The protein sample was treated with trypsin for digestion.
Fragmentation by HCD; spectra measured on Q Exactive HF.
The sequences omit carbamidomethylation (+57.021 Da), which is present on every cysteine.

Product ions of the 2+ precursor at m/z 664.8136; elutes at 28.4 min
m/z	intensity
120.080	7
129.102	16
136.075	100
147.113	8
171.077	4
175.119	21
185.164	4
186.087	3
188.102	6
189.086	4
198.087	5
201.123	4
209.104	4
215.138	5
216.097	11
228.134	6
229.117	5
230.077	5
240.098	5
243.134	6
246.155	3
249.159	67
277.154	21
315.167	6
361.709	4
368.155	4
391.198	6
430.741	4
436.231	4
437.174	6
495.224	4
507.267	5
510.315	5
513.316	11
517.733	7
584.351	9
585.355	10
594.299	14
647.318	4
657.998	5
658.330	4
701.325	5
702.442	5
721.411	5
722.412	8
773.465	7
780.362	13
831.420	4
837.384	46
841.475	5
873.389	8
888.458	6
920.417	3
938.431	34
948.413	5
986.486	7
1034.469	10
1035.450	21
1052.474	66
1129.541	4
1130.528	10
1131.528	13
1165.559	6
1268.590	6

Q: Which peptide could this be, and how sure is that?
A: YLNTGDASNFAR
Assignment confidence: 0.99

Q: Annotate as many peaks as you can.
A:
immonium F: 120.080
immonium Y: 136.075
y1: 175.119
int(NT-28): 188.102
int(NT-18): 198.087
int(NT): 216.097
int(LN): 228.134
y2: 246.155
a2: 249.159
b2: 277.154
b3: 391.198
y4: 507.267
y10-18^2+: 517.733
y5: 594.299
y7: 780.362
y8: 837.384
y9-18: 920.417
y9: 938.431
y10-18: 1034.469
y10-17: 1035.450
y10: 1052.474
y11: 1165.559

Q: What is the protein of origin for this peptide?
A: Pancreatic triacylglycerol lipase (PNLIP, P00591), residues 327 to 338; number of other genes with the same peptide: 4.

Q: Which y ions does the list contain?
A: y1, y2, y4, y5, y7, y8, y9, y10 and y11.